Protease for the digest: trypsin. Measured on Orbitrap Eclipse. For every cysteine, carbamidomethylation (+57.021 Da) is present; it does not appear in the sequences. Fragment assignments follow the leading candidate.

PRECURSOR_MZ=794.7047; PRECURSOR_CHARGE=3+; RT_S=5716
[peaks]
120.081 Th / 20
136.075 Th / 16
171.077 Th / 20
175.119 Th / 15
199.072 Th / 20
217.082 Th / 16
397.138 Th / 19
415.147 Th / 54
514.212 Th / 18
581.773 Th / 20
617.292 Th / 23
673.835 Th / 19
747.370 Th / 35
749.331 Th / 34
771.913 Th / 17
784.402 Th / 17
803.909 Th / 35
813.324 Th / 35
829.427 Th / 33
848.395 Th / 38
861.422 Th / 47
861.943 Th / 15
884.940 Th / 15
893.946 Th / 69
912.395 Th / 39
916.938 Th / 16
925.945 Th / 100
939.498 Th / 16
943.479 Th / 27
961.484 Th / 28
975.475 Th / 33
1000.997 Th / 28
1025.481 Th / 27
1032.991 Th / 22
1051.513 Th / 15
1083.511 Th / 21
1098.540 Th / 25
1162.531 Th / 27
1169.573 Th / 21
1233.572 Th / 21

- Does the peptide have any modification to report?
  Yes. Modification list: oxidation on M16 and oxidation on M19.

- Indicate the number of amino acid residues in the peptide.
  21 residues in total.

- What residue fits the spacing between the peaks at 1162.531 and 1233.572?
  The gap is 71.041, which matches alanine (A), residue mass 71.037.

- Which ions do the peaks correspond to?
  175.119 is y1, 813.324 is y7, 912.395 is y8, 1025.481 is y9, 1162.531 is y10, 581.773 is y10^2+, 1233.572 is y11, 617.292 is y11^2+, 673.835 is y12^2+, 747.370 is y13^2+, 803.909 is y14^2+, 861.422 is y15^2+, 925.945 is y16^2+, 975.475 is y17^2+, 1032.991 is y18^2+, 1083.511 is y19^2+, 217.082 is b2, 749.331 is y7-CH4SO, 848.395 is y8-CH4SO, 961.484 is y9-CH4SO, 1098.540 is y10-CH4SO, 1169.573 is y11-CH4SO, 771.913 is y14-CH4SO^2+, 829.427 is y15-CH4SO^2+, 893.946 is y16-CH4SO^2+, 916.938 is y16-H2O^2+, 943.479 is y17-CH4SO^2+, 1000.997 is y18-CH4SO^2+, 1051.513 is y19-CH4SO^2+, 199.072 is b2-H2O, 415.147 is b4-H2O, 514.212 is b5-H2O, 120.081 is imm. F

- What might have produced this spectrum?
  ESTDVEDLFIAHIVGM(ox)DTM(ox)AR [0.99]

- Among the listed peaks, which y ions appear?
  y1, y7, y8, y9, y10, y11, y12, y13, y14, y15, y16, y17, y18 and y19.

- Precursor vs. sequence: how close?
  The calculated m/z comes out at 794.7032, for an error of +1.8 ppm.

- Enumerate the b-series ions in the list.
  b2.